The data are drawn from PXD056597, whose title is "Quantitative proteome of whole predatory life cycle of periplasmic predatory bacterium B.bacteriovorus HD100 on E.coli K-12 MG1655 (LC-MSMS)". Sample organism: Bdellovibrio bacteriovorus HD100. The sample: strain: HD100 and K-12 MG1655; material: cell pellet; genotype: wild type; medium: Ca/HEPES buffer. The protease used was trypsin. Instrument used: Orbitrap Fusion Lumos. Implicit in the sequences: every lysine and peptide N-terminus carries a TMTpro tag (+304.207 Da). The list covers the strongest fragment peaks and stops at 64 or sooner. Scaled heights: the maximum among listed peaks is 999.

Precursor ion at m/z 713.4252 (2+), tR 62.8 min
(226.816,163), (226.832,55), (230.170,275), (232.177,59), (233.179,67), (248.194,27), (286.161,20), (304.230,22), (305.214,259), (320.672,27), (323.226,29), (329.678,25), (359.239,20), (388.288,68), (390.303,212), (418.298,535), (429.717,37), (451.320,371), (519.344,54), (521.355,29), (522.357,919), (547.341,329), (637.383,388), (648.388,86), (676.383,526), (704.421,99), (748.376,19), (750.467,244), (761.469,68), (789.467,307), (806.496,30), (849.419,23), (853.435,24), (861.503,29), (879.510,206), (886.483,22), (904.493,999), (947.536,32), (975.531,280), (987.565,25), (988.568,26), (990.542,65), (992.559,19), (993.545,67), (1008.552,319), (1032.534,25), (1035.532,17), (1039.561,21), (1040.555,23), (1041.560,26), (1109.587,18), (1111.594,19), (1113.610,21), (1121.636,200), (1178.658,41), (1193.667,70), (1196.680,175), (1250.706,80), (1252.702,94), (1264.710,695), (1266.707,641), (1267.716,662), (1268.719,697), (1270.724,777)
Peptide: LEELDAK (firm, 99%)
Modified residues: only the fixed ones
Share of listed intensity explained: 54%
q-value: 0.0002
Species: Bdellovibrio bacteriovorus
Residues whose order the peaks leave open: none
Peaks accounted for:
  451.320 y1
  522.357 y2
  637.383 y3
  750.467 y4
  879.510 y5
  1008.552 y6
  418.298 b1
  547.341 b2
  676.383 b3
  789.467 b4
  904.493 b5
  975.531 b6
  861.503 y5-H2O
  990.542 y6-H2O
  886.483 b5-H2O
  390.303 a1
  519.344 a2
  648.388 a3
  761.469 a4
  947.536 a6
  704.421 prec-H2O++
  305.214 whole tag